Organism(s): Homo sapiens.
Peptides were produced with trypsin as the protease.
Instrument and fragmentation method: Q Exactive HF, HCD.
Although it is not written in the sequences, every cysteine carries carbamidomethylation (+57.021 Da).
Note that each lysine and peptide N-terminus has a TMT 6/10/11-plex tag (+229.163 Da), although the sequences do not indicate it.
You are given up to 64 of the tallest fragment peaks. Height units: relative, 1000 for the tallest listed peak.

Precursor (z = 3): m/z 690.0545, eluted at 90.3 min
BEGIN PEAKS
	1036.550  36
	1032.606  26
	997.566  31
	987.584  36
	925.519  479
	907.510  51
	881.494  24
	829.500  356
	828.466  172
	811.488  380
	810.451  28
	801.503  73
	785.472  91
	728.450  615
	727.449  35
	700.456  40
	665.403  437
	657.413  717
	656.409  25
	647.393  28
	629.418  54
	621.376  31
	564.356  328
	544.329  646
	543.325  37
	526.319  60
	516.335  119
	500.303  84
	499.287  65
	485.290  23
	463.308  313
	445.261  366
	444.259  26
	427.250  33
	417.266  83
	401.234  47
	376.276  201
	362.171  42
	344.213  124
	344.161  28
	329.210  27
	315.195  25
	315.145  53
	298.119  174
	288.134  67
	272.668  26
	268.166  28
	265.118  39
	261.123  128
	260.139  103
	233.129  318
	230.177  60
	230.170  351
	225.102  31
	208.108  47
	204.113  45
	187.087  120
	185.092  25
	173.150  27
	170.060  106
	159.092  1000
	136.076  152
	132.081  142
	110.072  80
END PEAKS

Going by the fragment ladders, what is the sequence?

The precursor appears at m/z 690.0545 with charge 3+; its neutral mass is 2067.142 Da.

Reading the y ions from the C-terminus, with water plus a proton (19.018) as the start:
y1 376.276: +357.258 = K(+229.16)
y2 463.308: +87.032 = S
y3 564.356: +101.048 = T
y4 665.403: +101.047 = T
y5 828.466: +163.063 = Y
y6 925.519: +97.053 = P
Difference between MH+ and the last y ion: 1142.63 = a stretch that the mass alone does not identify

b series from the N-terminal end, starting value H+ (1.007):
b1 344.213: +343.206 = N with the terminal +229.16
b2 445.261: +101.048 = T
b3 544.329: +99.068 = V
b4 657.413: +113.084 = L/I
b5 728.450: +71.037 = A
b6 829.500: +101.050 = T

Across the two ladders, b 829.500 to the complement of y 925.519: 314.14 = a gap that may be Q + W (this step gives no order)

So far the sequence reads NTVLAT<gap 314.14>PYTTSK, with masses in place of the unread parts. Read L as L or I.

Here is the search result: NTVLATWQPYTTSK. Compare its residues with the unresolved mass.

- WQ: calculated 314.138, observed 314.14
The whole peptide comes to 2067.141 Da, against 2067.142 measured.

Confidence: confident, 99%
Fragment assignments:
  159.092 imm W
  657.413 b4
  544.329 b3
  728.450 b5
  925.519 y6
  665.403 y4
  811.488 b6-H2O
  445.261 b2
  829.500 b6
  230.170 cleaved tag
  564.356 y3
  233.129 int. PY-CO
  463.308 y2
  376.276 y1
  828.466 y5
  136.076 imm Y
  261.123 int. PY
  344.213 b1
  516.335 a3
  260.139 int. TW-CO
  417.266 a2
  801.503 a6
  288.134 int. TW
  526.319 b3-H2O
  629.418 a4
  315.145 int. WQ
  907.510 y6-H2O
  362.171 int. PYT
  700.456 a5
  265.118 int. YT
  1036.550 y7-NH3
  427.250 b2-H2O
  997.566 b7-H2O
  810.451 y5-H2O
  647.393 y4-H2O
  344.161 int. PYT-H2O